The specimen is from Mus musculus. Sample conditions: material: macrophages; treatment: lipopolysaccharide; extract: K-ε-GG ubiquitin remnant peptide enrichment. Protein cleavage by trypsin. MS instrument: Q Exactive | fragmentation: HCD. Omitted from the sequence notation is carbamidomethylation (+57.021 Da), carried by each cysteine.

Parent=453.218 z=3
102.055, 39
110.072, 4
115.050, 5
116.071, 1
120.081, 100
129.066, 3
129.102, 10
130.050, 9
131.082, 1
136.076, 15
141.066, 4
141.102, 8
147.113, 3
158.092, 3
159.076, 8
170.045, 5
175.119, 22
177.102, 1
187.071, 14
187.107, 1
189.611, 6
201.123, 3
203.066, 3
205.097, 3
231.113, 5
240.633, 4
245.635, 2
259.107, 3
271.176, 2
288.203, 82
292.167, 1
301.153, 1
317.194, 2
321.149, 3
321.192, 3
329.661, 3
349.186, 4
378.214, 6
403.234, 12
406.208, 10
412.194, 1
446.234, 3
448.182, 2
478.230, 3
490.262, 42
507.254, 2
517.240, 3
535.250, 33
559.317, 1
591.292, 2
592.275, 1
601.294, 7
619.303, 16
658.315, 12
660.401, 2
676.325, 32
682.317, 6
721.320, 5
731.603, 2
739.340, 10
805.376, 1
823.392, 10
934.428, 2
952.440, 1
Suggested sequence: K(gg)YEFGESDLR
Conf.: 99%
Other possibilities: nothing close
Modifications: a diglycine remnant of ubiquitin on K1
Chemical formula: C59H88N16O21
Intensity explained: 82%
Bonds covered: 8 of 9
Species: Mus musculus
Measured neutral mass: 1356.632 Da
Marked peaks:
102.055, 39 <E immonium>
110.072, 4 <unknown>
115.050, 5 <unknown>
116.071, 1 <unknown>
120.081, 100 <F immonium>
129.066, 3 <unknown>
129.102, 10 <unknown>
130.050, 9 <unknown>
131.082, 1 <unknown>
136.076, 15 <Y immonium>
141.066, 4 <unknown>
141.102, 8 <unknown>
147.113, 3 <unknown>
158.092, 3 <y1-NH3>
159.076, 8 <int(GE-CO)>
170.045, 5 <unknown>
175.119, 22 <y1>
177.102, 1 <int(FG-CO)>
187.071, 14 <int(GE)>
187.107, 1 <unknown>
189.611, 6 <unknown>
201.123, 3 <unknown>
203.066, 3 <int(SD)>
205.097, 3 <int(FG)>
231.113, 5 <unknown>
240.633, 4 <unknown>
245.635, 2 <y4²⁺>
259.107, 3 <unknown>
271.176, 2 <y2-NH3>
288.203, 82 <y2>
292.167, 1 <unknown>
301.153, 1 <y5-H2O²⁺>
317.194, 2 <unknown>
321.149, 3 <unknown>
321.192, 3 <unknown>
329.661, 3 <y6-H2O²⁺>
349.186, 4 <unknown>
378.214, 6 <a2>
403.234, 12 <y3>
406.208, 10 <b2>
412.194, 1 <y7²⁺>
446.234, 3 <unknown>
448.182, 2 <unknown>
478.230, 3 <unknown>
490.262, 42 <y4>
507.254, 2 <a3>
517.240, 3 <b3-H2O>
535.250, 33 <b3>
559.317, 1 <unknown>
591.292, 2 <unknown>
592.275, 1 <unknown>
601.294, 7 <y5-H2O>
619.303, 16 <y5>
658.315, 12 <y6-H2O>
660.401, 2 <unknown>
676.325, 32 <y6>
682.317, 6 <b4>
721.320, 5 <unknown>
731.603, 2 <unknown>
739.340, 10 <b5>
805.376, 1 <y7-H2O>
823.392, 10 <y7>
934.428, 2 <y8-H2O>
952.440, 1 <y8>